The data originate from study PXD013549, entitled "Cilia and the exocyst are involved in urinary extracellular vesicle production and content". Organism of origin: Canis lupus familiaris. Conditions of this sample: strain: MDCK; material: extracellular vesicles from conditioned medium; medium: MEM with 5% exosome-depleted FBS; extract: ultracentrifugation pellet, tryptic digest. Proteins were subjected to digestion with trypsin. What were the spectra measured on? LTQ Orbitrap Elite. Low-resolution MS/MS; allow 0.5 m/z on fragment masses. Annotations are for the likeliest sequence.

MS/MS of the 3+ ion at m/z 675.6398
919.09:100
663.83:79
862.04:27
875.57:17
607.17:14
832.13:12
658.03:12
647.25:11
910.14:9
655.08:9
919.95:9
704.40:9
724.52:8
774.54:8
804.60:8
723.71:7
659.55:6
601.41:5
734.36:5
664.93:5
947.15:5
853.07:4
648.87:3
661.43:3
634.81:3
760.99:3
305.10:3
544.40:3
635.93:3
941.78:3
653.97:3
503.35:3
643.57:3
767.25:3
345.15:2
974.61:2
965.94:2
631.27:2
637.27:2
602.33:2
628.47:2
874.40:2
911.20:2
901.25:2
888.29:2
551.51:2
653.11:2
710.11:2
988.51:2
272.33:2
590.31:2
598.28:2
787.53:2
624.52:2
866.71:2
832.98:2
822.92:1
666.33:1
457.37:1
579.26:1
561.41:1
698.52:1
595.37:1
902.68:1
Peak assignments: no ion series assigned
Putative peptide: no reliable match
Observed mass: 2023.898 Da